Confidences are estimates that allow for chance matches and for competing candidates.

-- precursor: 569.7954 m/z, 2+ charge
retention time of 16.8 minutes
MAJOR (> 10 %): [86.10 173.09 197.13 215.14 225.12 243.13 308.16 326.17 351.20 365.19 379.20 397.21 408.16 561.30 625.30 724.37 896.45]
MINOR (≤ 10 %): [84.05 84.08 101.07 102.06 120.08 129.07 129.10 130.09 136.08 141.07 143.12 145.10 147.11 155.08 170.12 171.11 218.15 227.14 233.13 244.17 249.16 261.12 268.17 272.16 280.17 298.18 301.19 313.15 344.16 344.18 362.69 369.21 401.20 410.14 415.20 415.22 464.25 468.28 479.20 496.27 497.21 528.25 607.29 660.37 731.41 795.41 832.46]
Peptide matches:
1) ELTAVPYM[Oxidation]AK | 0.99
Calculated monoisotopic mass: 1137.5740 Da
Share of listed intensity explained: 85%
Bonds covered: 8 of 9
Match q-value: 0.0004
Source protein: Ankyrin-1 (ANK1, P16157)
Organism: Homo sapiens
Measured neutral mass: 1137.576 Da
Assignments:
- y5, 625.30
- a2, 215.14
- y5-CH4SO, 561.30
- b3-H2O, 326.17
- b4-H2O, 397.21
- imm(L/I), 86.10
- y6, 724.37
- int(TA), 173.09
- y8, 896.45
- b2, 243.13
- int(VP), 197.13
- int(PYM[Oxidation]), 408.16
- y3, 365.19
- b2-H2O, 225.12
- y7, 795.41
- y1-H2O, 129.10
- y6-CH4SO, 660.37
- y8-CH4SO, 832.46
- imm(Y), 136.08
- y3-CH4SO, 301.19
- a1, 102.06
- int(PYM[Oxidation]A), 479.20
- imm(E-H2O), 84.05
- int(TA-CO), 145.10
- y5^2+, 313.15
- int(PY), 261.12
- int(TAVP), 369.21
- imm(K-NH3), 84.08
- b3, 344.18
- y4, 528.25
- y1, 147.11
- y7-CH4SO, 731.41
- int(PY-CO), 233.13
- b4, 415.22
- int(TAV), 272.16
- y4-CH4SO, 464.25
- y1-NH3, 130.09
- y6^2+, 362.69
- b5-H2O, 496.27
- int(TA-H2O), 155.08
- int(AV), 171.11
- y2, 218.15
- int(AVP), 268.17
- int(AV-CO), 143.12

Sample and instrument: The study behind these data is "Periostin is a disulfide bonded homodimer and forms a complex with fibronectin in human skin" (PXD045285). The material is from Homo sapiens. The study characterises the protein periostin in human skin and in dermal and pulmonary fibroblasts in vitro. It asks whether periostin forms disulfide-bonded complexes. Gel bands from non-reduced gels were digested and analysed by LC-MS/MS, showing a periostin homodimer and a periostin–fibronectin complex. Digestion protease: trypsin. Tandem mass spectra were obtained on Orbitrap Eclipse by means of HCD fragmentation.